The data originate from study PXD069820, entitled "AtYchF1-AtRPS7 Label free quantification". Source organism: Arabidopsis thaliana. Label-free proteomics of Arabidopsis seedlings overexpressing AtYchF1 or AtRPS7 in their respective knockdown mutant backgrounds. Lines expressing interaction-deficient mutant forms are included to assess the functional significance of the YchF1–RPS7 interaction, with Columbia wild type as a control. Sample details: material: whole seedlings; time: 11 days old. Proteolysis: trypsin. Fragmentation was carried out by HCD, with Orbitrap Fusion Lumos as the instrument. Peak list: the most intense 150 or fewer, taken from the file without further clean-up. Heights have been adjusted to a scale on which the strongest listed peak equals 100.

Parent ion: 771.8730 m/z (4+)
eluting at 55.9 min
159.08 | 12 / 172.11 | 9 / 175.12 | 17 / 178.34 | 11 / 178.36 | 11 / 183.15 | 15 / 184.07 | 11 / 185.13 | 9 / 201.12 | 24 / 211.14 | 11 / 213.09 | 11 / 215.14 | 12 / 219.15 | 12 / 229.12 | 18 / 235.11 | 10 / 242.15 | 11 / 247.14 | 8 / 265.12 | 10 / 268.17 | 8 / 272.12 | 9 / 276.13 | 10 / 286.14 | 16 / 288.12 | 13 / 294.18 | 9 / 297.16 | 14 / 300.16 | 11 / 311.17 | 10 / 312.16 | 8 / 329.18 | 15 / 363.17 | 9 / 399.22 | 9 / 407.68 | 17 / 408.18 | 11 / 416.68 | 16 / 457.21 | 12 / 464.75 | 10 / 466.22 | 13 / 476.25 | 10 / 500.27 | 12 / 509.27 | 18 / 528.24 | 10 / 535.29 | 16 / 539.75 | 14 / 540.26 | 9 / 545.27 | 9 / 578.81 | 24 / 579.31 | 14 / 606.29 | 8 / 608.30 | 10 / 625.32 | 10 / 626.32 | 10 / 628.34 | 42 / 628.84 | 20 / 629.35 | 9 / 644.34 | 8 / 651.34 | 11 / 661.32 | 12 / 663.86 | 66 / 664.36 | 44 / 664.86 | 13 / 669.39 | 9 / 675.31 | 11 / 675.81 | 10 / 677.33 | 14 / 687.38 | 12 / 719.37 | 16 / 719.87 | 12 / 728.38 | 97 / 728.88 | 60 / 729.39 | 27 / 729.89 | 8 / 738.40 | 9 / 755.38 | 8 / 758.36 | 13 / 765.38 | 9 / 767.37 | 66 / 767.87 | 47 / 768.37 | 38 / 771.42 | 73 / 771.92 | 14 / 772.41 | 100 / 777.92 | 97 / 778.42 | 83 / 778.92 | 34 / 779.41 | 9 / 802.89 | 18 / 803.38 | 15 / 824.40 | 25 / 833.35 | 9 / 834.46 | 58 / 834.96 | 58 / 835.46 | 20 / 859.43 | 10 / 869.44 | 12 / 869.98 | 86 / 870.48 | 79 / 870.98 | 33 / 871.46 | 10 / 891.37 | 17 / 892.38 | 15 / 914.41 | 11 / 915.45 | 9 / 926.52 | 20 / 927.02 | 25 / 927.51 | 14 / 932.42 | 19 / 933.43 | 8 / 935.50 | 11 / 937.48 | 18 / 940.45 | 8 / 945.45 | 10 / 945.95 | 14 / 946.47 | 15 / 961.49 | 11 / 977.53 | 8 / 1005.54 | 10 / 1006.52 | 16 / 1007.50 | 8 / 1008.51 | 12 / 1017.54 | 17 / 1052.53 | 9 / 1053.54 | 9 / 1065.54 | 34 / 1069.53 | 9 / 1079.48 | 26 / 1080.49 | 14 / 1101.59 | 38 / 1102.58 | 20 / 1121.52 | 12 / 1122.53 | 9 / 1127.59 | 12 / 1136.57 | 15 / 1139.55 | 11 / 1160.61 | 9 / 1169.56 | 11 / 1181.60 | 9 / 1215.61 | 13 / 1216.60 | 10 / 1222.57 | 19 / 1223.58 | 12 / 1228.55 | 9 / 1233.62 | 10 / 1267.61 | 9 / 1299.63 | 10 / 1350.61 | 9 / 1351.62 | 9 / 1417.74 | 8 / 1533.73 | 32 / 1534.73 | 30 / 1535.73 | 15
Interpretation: QAEGPEHTVFVGDLAPDVTDHMLTETFK 90%
Modifications: none
Chemical formula: C136H206N34O46S
Calculated mass: 3083.4546 Da
Mass error: +2.7 ppm
Cleavages seen: 12 of 27
Measured neutral mass: 3083.463 Da
Order not shown by the fragments: Q1-V11, G12-D13, P16-D17, T24-T26, F27-K28
Fragment annotation: a2 172.11, int. VGD 272.12, int. GDL 286.14, y2 294.18, int. DLA 300.16, int. PDV 312.16, b8-H2O++ 416.68, b9-H2O++ 466.22, b10-H2O++ 539.75, b10-H2O++ isotope 540.26, y5-NH3 608.30, y5 625.32, y11++ 661.32, b13-H2O++ 675.31, b13-H2O++ isotope 675.81, y6 738.40, y13-H2O++ 758.36, y13++ 767.37, y13++ isotope 767.87, y13++ 2nd isotope 768.37, y14++ 802.89, b8-NH3 833.35, y15++ 859.43, y7 869.44, b9-NH3 932.42, b9-NH3 isotope 933.43, y17++ 945.45, y17++ isotope 945.95, y8 1006.52, b10-NH3 1079.48, b10-NH3 isotope 1080.49, y9 1121.52, y9 isotope 1122.53, y10 1222.57, y10 isotope 1223.58, b13-NH3 1350.61, b13-NH3 isotope 1351.62, y13 1533.73, y13 isotope 1534.73, y13 2nd isotope 1535.73